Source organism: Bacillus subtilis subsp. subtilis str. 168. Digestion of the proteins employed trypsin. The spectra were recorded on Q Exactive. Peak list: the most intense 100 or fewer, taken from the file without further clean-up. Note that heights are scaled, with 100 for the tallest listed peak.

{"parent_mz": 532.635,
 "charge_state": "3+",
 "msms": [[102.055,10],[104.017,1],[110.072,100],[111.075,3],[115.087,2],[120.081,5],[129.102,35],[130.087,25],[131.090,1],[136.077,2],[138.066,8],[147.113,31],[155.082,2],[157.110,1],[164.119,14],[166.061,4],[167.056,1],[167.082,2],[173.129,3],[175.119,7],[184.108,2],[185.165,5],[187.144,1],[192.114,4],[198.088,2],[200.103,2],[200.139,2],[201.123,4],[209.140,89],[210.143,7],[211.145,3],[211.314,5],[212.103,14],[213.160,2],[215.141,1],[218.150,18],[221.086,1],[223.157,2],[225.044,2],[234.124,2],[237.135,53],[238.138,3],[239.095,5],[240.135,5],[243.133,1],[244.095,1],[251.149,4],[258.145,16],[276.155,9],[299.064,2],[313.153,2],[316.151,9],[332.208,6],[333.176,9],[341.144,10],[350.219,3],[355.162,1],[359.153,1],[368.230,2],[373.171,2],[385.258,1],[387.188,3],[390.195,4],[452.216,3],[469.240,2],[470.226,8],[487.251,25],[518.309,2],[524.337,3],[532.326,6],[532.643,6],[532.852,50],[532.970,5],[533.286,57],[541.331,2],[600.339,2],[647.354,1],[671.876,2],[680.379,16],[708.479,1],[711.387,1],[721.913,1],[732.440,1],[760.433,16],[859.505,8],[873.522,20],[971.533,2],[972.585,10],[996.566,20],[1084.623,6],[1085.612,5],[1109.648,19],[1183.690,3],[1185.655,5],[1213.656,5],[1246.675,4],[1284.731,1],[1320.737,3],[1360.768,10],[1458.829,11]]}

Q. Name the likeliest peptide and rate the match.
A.
#1 HVITFRLEIPNEK (prob. 99%)

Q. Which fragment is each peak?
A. 147.113 [y1+]; 276.155 [y2+]; 390.195 [y3+]; 487.251 [y4+]; 600.339 [y5+]; 1246.675 [y10+]; 680.379 [y11++]; 1458.829 [y12+]; 237.135 [b2+]; 350.219 [b3+]; 996.566 [b8+]; 1109.648 [b9+]; 1320.737 [b11+]; 129.102 [y1-H2O+]; 130.087 [y1-NH3+]; 258.145 [y2-H2O+]; 373.171 [y3-NH3+]; 469.240 [y4-H2O+]; 470.226 [y4-NH3+]; 671.876 [y11-NH3++]; 332.208 [b3-H2O+]; 209.140 [a2+]; 184.108 [int PN-CO]; 185.165 [int VI-CO]; 187.144 [int IT-CO]; 211.145 [int IP]; 212.103 [int PN]; 213.160 [int VI]; 215.141 [int IT]; 243.133 [int LE]; 244.095 [int NE]; 341.144 [int PNE]; 518.309 [int ITFR]; 102.055 [imm E]; 110.072 [imm H]; 120.081 [imm F]; 111.075 [imm H isotope]; 131.090 [y1-NH3+ isotope]; 210.143 [a2+ isotope]; 238.138 [b2+ isotope]

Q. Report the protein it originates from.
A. Probable inactive metalloprotease YmfF (ymfF, O31764), residues 88 to 100.

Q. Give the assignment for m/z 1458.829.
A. Ion: y12+. m/z: 1458.829. Corresponds to the last 12 residues (VITFRLEIPNEK), charge 1+.